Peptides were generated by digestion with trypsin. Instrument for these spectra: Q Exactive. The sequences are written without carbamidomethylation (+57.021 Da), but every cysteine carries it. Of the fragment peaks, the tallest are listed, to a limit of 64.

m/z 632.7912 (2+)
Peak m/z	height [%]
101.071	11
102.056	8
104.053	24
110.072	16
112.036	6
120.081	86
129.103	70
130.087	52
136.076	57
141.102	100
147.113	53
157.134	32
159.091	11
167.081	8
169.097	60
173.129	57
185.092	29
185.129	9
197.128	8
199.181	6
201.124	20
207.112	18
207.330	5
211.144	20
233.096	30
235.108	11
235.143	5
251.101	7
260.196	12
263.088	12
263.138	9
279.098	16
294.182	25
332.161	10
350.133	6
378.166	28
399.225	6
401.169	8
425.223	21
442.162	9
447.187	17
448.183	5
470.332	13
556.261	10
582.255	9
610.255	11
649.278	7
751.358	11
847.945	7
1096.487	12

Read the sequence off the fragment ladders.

The neutral mass of the precursor (m/z 632.7912, 2+) is 1263.568 Da.

y ladder as read from the C-terminus, with water plus a proton (19.018) as the base:
y1 147.113: +128.095 = K
y2 294.182: +147.069 = F
y3 425.223: +131.041 = M
y4 556.261: +131.038 = M
y ion 1096.487: +540.226 = a gap, left open
Subtracting the last y ion from MH+: 168.09 = a gap (could be A + P, in either order)

b series read N-terminus first; origin at a proton (1.007):
b2 169.097: +168.090 = a gap (could be A + P, in either order)
b3 332.161: +163.064 = Y
b4 447.187: +115.026 = D
b5 610.255: +163.068 = Y

b 610.255 plus y 556.261 differs from the neutral mass plus two protons by 99.07 = V

Together the steps give <gap 168.090>YDYVMMFK, with each open stretch written as its mass.

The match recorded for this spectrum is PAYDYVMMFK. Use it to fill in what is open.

168.090 = PA (calculated 168.090)
Total: 1263.567 Da calculated, 1263.568 Da from the precursor.

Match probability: 99%
Marked peaks:
imm. M 104.053
imm. F 120.081
y1-H2O 129.103
y1-NH3 130.087
imm. Y 136.076
a2 141.102
y1 147.113
b2 169.097
int. AY-CO 207.112
int. AY 235.108
int. YV-CO 235.143
int. YD-CO 251.101
int. MM 263.088
int. YV 263.138
int. YD 279.098
y2 294.182
b3 332.161
int. AYD 350.133
int. DYV 378.166
y3 425.223
int. YDY 442.162
b4 447.187
y4 556.261
a5 582.255
b5 610.255
y8 1096.487